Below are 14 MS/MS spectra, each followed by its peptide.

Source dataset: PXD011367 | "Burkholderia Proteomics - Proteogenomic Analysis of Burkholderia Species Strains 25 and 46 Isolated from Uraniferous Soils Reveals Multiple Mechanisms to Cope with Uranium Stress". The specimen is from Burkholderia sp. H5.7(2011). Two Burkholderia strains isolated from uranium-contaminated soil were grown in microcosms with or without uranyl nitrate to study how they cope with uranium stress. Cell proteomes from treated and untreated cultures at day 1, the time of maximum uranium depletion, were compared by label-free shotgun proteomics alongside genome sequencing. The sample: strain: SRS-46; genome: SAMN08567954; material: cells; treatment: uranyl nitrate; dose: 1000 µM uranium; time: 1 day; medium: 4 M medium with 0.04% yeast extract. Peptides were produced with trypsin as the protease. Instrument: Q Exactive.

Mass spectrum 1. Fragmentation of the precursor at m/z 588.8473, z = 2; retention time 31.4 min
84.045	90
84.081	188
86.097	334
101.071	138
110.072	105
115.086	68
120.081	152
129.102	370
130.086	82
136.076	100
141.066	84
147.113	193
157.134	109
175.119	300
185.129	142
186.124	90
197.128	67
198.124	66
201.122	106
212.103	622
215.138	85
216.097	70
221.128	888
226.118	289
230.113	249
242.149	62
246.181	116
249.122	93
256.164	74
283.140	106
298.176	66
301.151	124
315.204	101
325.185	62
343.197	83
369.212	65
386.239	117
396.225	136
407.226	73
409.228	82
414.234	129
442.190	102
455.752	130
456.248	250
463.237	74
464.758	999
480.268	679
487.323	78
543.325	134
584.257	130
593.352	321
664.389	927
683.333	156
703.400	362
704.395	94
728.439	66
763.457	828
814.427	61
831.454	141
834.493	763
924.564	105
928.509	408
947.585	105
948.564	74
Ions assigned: 175.119 [y1]; 480.268 [y4]; 593.352 [y5]; 664.389 [y6]; 763.457 [y7]; 834.493 [y8]; 947.585 [y9]; 230.113 [b3]; 343.197 [b4]; 414.234 [b5]; 463.237 [y4-NH3]; 141.066 [b2-H2O]; 212.103 [b3-H2O]; 325.185 [b4-H2O]; 396.225 [b5-H2O]; 315.204 [a4]; 386.239 [a5]; 157.134 [int(AL-CO)]; 185.129 [int(AL)]; 242.149 [int(AVA)]; 256.164 [int(ALA)]; 86.097 [Imm-L/I]; 110.072 [Imm-H]
Candidate sequences:
1) GTALAVALPAHR [0.99]
Residues the ladder does not order: G1-A3, P9-H11

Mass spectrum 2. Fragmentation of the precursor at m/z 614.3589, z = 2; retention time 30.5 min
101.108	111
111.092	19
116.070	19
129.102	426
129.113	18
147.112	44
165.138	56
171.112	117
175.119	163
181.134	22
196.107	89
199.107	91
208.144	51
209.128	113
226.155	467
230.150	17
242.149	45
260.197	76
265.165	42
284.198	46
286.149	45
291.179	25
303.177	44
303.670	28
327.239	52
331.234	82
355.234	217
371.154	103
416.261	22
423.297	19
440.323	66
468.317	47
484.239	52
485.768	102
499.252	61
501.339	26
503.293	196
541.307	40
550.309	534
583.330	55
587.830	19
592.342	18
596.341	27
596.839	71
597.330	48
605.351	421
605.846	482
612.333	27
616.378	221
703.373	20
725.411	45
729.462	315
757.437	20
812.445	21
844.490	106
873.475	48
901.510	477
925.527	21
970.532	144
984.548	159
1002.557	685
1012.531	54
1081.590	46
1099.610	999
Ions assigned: 175.119 [y1]; 303.177 [y2]; 416.261 [y3]; 503.293 [y4]; 616.378 [y5]; 729.462 [y6]; 844.490 [y7]; 901.510 [y8]; 1002.557 [y9]; 1099.610 [y10]; 550.309 [y10++]; 226.155 [b2]; 499.252 [b5]; 612.333 [b6]; 725.411 [b7]; 812.445 [b8]; 925.527 [b9]; 286.149 [y2-NH3]; 984.548 [y9-H2O]; 1081.590 [y10-H2O]; 541.307 [y10-H2O++]; 208.144 [b2-H2O]; 209.128 [b2-NH3]; 101.108 [a1]; 605.351 [p-H2O++]; 605.846 [p-NH3++]; 171.112 [int(PT-CO)]; 199.107 [int(PT)]; 242.149 [int(IQ)]; 371.154 [int(PTGD)]; 484.239 [int(PTGDI)]; 129.113 [Imm-R]
Candidate sequences:
1) KPTGDILSIQR [0.99]
Residues the ladder does not order: none

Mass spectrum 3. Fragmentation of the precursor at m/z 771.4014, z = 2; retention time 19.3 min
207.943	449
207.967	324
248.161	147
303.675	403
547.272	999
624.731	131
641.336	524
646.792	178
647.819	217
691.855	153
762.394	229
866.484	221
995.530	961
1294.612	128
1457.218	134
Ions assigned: 248.161 [y2]; 547.272 [y5]; 641.336 [b6]; 866.484 [b8]; 995.530 [b9]; 647.819 [b12++]; 762.394 [p-H2O++]
Candidate sequences:
1) RAAEVNPKEPSDTK [0.90]
Residues the ladder does not order: R1-N6, P7-K8, P10-D12, T13-K14

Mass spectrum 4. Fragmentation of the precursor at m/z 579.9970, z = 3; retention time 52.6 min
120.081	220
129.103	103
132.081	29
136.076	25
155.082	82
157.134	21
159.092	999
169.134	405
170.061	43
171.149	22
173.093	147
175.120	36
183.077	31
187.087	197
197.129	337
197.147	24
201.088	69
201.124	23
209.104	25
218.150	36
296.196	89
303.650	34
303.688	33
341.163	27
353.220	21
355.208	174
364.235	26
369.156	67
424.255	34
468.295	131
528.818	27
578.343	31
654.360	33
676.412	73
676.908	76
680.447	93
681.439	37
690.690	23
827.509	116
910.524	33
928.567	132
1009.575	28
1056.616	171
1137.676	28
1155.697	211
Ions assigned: 218.150 [y2]; 355.208 [y3]; 468.295 [y4]; 680.447 [y6]; 827.509 [y7]; 928.567 [y8]; 1056.616 [y10]; 528.818 [y10++]; 1155.697 [y11]; 578.343 [y11++]; 676.412 [y13++]; 201.088 [b2]; 129.103 [y1-H2O]; 201.124 [y2-NH3]; 1137.676 [y11-H2O]; 183.077 [b2-H2O]; 369.156 [b3-H2O]; 173.093 [a2]; 169.134 [int(PV-CO)]; 197.129 [int(PV)]; 209.104 [int(HA)]; 296.196 [int(PVV)]; 353.220 [int(PVVG)]; 364.235 [int(LLH)]; 424.255 [int(PVVGA)]; 120.081 [Imm-F]; 159.092 [Imm-W]
Candidate sequences:
1) EAWPVVGATFVLLHAK [0.99]
Residues the ladder does not order: E1-A2, P4-V5, G7-A8, V11-L12, A15-K16

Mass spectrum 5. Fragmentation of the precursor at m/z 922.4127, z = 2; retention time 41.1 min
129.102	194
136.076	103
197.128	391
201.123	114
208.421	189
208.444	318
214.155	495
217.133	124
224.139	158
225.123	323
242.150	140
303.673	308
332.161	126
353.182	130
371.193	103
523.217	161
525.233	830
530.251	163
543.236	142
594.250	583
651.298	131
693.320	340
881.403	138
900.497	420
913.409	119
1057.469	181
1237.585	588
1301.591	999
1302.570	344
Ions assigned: 523.217 [y4]; 594.250 [y5]; 693.320 [y6]; 1057.469 [y9]; 1301.591 [y11]; 651.298 [y11++]; 242.150 [b2]; 371.193 [b3]; 543.236 [b5]; 129.102 [y1-H2O]; 1237.585 [y11-CH4SO]; 224.139 [b2-H2O]; 225.123 [b2-NH3]; 353.182 [b3-H2O]; 525.233 [b5-H2O]; 214.155 [a2]; 913.409 [p-H2O++]; 332.161 [int(PFS)]; 136.076 [Imm-Y]
Candidate sequences:
1) QLEGDPFSNYVAM(+15.99)NDK [0.90]
Residues the ladder does not order: Q1-L2, G4-D5, P6-F7, S8-Y10, M13-K16

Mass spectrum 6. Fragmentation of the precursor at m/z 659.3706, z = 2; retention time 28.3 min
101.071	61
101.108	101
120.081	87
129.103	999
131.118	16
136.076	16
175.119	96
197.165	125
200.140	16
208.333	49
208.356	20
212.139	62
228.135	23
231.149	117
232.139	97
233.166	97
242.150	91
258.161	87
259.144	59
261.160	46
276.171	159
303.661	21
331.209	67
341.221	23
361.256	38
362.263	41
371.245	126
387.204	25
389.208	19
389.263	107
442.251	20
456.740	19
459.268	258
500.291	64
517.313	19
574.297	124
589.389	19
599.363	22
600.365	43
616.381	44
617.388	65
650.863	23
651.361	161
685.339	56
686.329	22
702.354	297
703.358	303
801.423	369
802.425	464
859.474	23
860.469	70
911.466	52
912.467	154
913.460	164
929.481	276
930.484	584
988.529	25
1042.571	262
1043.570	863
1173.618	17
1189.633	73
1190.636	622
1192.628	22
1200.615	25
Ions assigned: 175.119 [y1]; 232.139 [y2]; 331.209 [y3]; 459.268 [y4]; 574.297 [y5]; 702.354 [y6]; 801.423 [y7]; 929.481 [y8]; 1042.571 [y9]; 1189.633 [y10]; 276.171 [b2]; 517.313 [b4]; 616.381 [b5]; 859.474 [b7]; 911.466 [y8-H2O]; 258.161 [b2-H2O]; 259.144 [b2-NH3]; 371.245 [b3-H2O]; 500.291 [b4-NH3]; 101.108 [a1]; 341.221 [int(IQV)]; 101.071 [Imm-Q]; 120.081 [Imm-F]
Candidate sequences:
1) KFIQVQDQVGR [0.99]
Residues the ladder does not order: none

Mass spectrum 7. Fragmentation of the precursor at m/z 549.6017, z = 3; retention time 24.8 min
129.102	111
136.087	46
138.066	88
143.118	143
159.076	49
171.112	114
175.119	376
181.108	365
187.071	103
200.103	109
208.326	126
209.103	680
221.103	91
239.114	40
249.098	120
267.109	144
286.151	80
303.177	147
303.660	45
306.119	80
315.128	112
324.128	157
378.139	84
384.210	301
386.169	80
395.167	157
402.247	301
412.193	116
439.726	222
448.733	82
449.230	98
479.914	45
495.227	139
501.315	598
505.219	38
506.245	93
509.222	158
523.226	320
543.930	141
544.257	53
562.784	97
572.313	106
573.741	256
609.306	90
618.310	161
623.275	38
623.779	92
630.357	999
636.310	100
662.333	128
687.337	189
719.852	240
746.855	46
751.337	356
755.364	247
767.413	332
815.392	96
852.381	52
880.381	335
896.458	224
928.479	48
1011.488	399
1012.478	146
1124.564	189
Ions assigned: 175.119 [y1]; 303.177 [y2]; 402.247 [y3]; 501.315 [y4]; 630.357 [y5]; 767.413 [y6]; 384.210 [y6++]; 896.458 [y7]; 448.733 [y7++]; 1011.488 [y8]; 506.245 [y8++]; 1124.564 [y9]; 562.784 [y9++]; 662.333 [y11++]; 719.852 [y12++]; 755.364 [y13++]; 209.103 [b2]; 324.128 [b3]; 395.167 [b4]; 523.226 [b5]; 636.310 [b6]; 751.337 [b7]; 880.381 [b8]; 509.222 [b9++]; 573.741 [b10++]; 623.275 [b11++]; 286.151 [y2-NH3]; 439.726 [y7-H2O++]; 746.855 [y13-NH3++]; 306.119 [b3-H2O]; 505.219 [b5-H2O]; 181.108 [a2]; 852.381 [a8]; 543.930 [p-NH3+++]; 159.076 [int(AD-CO)]; 187.071 [int(AD)]; 200.103 [int(AQ)]; 239.114 [int(EH-CO)]; 249.098 [int(EH-H2O)]; 267.109 [int(EH)]; 315.128 [int(DAQ)]; 386.169 [int(ADAQ)]
Candidate sequences:
1) HADAQLDEHEVVQR [0.99]
Residues the ladder does not order: none

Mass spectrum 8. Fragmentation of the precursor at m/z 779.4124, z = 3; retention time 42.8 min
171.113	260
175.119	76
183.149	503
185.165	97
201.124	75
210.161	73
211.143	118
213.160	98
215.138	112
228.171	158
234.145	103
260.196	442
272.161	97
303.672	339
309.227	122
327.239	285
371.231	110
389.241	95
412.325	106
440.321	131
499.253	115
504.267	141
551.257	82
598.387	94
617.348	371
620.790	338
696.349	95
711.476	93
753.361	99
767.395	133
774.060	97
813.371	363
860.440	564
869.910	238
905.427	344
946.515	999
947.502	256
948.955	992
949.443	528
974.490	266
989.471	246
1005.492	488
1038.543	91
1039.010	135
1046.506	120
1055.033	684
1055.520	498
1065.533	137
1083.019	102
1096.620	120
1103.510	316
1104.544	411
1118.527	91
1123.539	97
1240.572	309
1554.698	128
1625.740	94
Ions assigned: 260.196 [y2]; 389.241 [y3]; 504.267 [y4]; 617.348 [y5]; 860.440 [y8]; 989.471 [y9]; 1103.510 [y10]; 1240.572 [y11]; 620.790 [y11++]; 1554.698 [y14]; 1625.740 [y15]; 813.371 [y15++]; 869.910 [y16++]; 905.427 [y17++]; 948.955 [y18++]; 1005.492 [y19++]; 1055.033 [y20++]; 1104.544 [y21++]; 228.171 [b2]; 327.239 [b3]; 440.321 [b4]; 598.387 [b6]; 711.476 [b7]; 1096.620 [b11]; 767.395 [b15++]; 974.490 [b19++]; 1039.010 [b20++]; 371.231 [y3-H2O]; 1046.506 [y20-NH3++]; 210.161 [b2-H2O]; 211.143 [b2-NH3]; 309.227 [b3-H2O]; 412.325 [a4]; 185.165 [int(VL-CO)]; 201.124 [int(LS)]; 213.160 [int(VL)]; 272.161 [int(LSA)]
Candidate sequences:
1) KVVLSAIANAEHNEGADIDELK [0.99]
Residues the ladder does not order: N9-E11, A16-D17, L21-K22

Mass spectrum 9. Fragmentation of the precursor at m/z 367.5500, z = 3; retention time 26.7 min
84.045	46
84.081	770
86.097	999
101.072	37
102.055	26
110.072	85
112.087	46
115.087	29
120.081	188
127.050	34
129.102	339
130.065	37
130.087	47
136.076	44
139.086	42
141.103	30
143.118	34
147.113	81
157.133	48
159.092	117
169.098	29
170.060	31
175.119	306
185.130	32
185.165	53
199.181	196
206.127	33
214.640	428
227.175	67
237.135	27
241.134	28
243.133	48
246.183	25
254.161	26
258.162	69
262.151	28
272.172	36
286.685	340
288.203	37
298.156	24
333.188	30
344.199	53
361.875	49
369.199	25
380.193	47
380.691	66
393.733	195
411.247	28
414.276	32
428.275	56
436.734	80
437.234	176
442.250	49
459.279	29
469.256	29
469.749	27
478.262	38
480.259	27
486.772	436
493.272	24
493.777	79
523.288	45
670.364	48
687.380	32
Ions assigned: 175.119 [y1]; 459.279 [y4]; 286.685 [y5++]; 344.199 [y6++]; 393.733 [y7++]; 486.772 [y8++]; 442.250 [y4-NH3]; 670.364 [y6-NH3]; 478.262 [y8-NH3++]; 298.156 [b2-NH3]; 361.875 [p-NH3+++]; 84.081 [Imm-K-NH3]; 86.097 [Imm-L/I]; 112.087 [Imm-R-NH3]; 159.092 [Imm-W]
Candidate sequences:
1) KWVDLGARR [0.99]
Residues the ladder does not order: G6-R8

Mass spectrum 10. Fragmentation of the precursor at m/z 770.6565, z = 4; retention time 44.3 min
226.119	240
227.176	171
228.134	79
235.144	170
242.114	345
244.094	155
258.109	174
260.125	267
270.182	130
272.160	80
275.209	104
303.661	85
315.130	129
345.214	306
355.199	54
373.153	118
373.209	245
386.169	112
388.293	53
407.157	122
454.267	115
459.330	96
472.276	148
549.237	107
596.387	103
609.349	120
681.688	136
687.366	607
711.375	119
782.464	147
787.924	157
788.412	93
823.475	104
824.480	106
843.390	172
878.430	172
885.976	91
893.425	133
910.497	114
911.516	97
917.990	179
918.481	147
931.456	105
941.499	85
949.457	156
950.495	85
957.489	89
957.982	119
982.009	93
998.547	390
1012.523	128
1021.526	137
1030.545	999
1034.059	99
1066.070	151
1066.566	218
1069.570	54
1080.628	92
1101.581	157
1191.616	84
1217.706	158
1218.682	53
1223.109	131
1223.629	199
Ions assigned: 275.209 [y2]; 388.293 [y3]; 459.330 [y4]; 596.387 [y5]; 782.464 [y6]; 1080.628 [y9]; 1217.706 [y10]; 609.349 [y10++]; 787.924 [y13++]; 917.990 [y15++]; 982.009 [y16++]; 1030.545 [y17++]; 687.366 [y17+++]; 1066.070 [y18++]; 1101.581 [y19++]; 1223.109 [y22++]; 260.125 [b3]; 373.209 [b4]; 472.276 [b5]; 878.430 [b9]; 949.457 [b10]; 998.547 [y17-CH4SO++]; 1021.526 [y17-H2O++]; 1034.059 [y18-CH4SO++]; 242.114 [b3-H2O]; 355.199 [b4-H2O]; 454.267 [b5-H2O]; 931.456 [b10-H2O]; 345.214 [a4]; 226.119 [int(PQ)]; 244.094 [int(GGE)]; 258.109 [int(GEA)]; 270.182 [int(GIV)]; 272.160 [int(TGI)]; 315.130 [int(GGEA)]; 373.153 [int(PQM(+15.99))]; 407.157 [int(YGGE)]; 1066.566 [y18++ 13C]
Candidate sequences:
1) TTGIVYGGEAAPQM(+15.99)IELDHNALWHALKK [0.90]
Residues the ladder does not order: T1-G3, G7-E9, M14-I15, E16-D18, N20-L22

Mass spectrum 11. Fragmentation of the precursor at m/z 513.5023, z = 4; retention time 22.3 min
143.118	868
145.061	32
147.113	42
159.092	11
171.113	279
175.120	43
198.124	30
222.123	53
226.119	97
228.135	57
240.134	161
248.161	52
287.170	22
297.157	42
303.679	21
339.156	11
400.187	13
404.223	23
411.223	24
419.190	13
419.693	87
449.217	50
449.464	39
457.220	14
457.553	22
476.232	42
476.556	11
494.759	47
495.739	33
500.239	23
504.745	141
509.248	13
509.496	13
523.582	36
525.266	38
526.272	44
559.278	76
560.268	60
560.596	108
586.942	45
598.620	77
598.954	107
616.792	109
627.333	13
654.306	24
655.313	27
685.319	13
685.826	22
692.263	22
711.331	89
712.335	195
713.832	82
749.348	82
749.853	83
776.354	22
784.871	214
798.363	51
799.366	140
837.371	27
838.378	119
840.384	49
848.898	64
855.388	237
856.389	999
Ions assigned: 175.120 [y1]; 494.759 [y8++]; 559.278 [y9++]; 616.792 [y10++]; 685.319 [y11++]; 457.220 [y11+++]; 713.832 [y12++]; 749.348 [y13++]; 784.871 [y14++]; 523.582 [y14+++]; 848.898 [y15++]; 598.620 [y16+++]; 449.217 [y16++++]; 627.333 [y5-NH3]; 776.354 [y14-NH3++]; 840.384 [y15-NH3++]; 240.134 [b2-H2O]; 509.248 [p-NH3++++]; 297.157 [int(PQA)]; 159.092 [Imm-W]; 449.464 [y16++++ 13C]; 457.553 [y11+++ 13C]; 509.496 [p-NH3++++ 13C]; 598.954 [y16+++ 13C]; 749.853 [y13++ 13C]
Candidate sequences:
1) EKPQAAGHDEASWAQNRR [0.99]
Residues the ladder does not order: E1-K2, A11-R17
Likely also present: GLGSGENYTK/2 at m/z 513.25, with 147.113 [y1]; 171.113 [b2]; 228.135 [b3]; 248.161 [y2]; 411.223 [y3]; 525.266 [y4]; 654.306 [y5]; 711.331 [y6]; 798.363 [y7]; 855.388 [y8]

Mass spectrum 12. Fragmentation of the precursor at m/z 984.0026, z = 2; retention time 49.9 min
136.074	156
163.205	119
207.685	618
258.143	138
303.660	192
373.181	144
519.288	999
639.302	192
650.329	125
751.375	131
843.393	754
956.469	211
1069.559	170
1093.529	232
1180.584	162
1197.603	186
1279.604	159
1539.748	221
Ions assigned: 519.288 [y4]; 650.329 [y5]; 751.375 [y6]; 1093.529 [y10]; 1279.604 [y12]; 258.143 [y2-NH3]
Candidate sequences:
1) KLFDALADGGEVTMPFQK [0.90]
Residues the ladder does not order: K1-L6, A7-D8, G9-V12, P15-K18

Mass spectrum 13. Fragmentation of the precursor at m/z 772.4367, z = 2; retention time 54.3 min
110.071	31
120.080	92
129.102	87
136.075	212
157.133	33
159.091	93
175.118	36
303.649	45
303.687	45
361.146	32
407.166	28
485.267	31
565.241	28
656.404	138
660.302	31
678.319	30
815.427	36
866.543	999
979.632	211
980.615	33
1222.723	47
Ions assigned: 175.118 [y1]; 656.404 [y6]; 866.543 [y8]; 979.632 [y9]; 1222.723 [y11]; 565.241 [b5]; 678.319 [b6]; 361.146 [b4-H2O]; 660.302 [b6-H2O]; 136.075 [Imm-Y]; 159.091 [Imm-W]
Candidate sequences:
1) SAYGWLPIPIASIR [0.90]
Residues the ladder does not order: S1-Y3, G4-W5, P7-I8, P9-I13

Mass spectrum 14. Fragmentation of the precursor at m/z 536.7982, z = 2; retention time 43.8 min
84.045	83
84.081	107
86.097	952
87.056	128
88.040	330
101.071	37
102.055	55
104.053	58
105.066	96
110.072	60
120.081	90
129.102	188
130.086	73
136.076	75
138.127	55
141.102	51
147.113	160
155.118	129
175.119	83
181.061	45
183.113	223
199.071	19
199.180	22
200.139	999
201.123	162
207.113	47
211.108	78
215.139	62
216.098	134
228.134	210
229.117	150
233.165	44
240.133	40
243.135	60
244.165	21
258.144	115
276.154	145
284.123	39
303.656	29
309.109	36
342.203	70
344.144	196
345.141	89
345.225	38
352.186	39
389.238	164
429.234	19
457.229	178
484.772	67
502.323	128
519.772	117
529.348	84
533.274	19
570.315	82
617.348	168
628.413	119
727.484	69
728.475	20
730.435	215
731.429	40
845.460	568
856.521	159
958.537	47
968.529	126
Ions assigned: 147.113 [y1]; 276.154 [y2]; 389.238 [y3]; 502.323 [y4]; 617.348 [y5]; 730.435 [y6]; 845.460 [y7]; 958.537 [y8]; 228.134 [b2]; 129.102 [y1-H2O]; 130.086 [y1-NH3]; 258.144 [y2-H2O]; 211.108 [b2-NH3]; 87.056 [a1]; 200.139 [a2]; 201.123 [int(ID-CO)]; 215.139 [int(LE-CO)]; 229.117 [int(ID)]; 243.135 [int(LE)]; 342.203 [int(IDL)]; 344.144 [int(DLD)]; 457.229 [int(IDLD)]; 84.045 [Imm-E-H2O]; 84.081 [Imm-K-NH3]; 86.097 [Imm-L/I]; 88.040 [Imm-D]; 102.055 [Imm-E]
Candidate sequences:
1) NIDLDLLEK [0.99]
Residues the ladder does not order: none